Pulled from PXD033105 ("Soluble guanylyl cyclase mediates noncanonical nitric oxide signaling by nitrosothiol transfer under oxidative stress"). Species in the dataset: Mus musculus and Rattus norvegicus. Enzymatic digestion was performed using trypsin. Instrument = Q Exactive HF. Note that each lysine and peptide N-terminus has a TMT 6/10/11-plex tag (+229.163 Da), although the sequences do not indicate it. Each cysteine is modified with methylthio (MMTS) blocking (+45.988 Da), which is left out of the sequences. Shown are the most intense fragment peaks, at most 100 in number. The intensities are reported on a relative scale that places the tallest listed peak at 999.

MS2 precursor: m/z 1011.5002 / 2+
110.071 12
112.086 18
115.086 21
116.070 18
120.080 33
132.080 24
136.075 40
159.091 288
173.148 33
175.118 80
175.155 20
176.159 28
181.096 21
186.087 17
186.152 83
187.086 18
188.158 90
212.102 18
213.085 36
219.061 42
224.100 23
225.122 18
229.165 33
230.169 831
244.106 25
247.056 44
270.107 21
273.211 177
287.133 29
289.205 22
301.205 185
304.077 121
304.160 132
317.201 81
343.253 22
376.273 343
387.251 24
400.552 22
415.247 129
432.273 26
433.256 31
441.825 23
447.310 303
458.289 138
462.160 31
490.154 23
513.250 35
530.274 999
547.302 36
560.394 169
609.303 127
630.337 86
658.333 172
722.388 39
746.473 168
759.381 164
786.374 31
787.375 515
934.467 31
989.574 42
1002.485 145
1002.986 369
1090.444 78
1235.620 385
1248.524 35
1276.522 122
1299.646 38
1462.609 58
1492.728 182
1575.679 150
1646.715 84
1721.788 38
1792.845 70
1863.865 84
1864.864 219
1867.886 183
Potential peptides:
1. ANDQEPCGWWLAK (confidence 99%)
Modifications: only the fixed ones | Formula: C85[13C]8H138N20[15N]2O24S2 | Calculated monoisotopic mass: 2020.9905 Da | Mass error: -2.3 ppm | Explained intensity: 75% | Precursor neutral mass: 2020.986 Da | Residues the ladder does not order: P6-C7
Annotation: imm W (159.091), int. PC-CO (219.061), whole tag (230.169), int. GW (244.106), int. PC (247.056), a1 (273.211), b1 (301.205), int. PCG (304.077), y1 (376.273), a2 (387.251), b2 (415.247), y2 (447.310), int. PCGW (490.154), b3-NH3 (513.250), b3 (530.274), y3 (560.394), a4 (630.337), b4 (658.333), y4 (746.473), a5 (759.381), b5 (787.375), y6 (989.574), p-H2O++ (1002.485), p-NH3++ (1002.986), b8 (1090.444), y8 (1235.620), a9 (1248.524), b9 (1276.522), b10 (1462.609), y10 (1492.728), b11 (1575.679), b12 (1646.715), y12 (1721.788)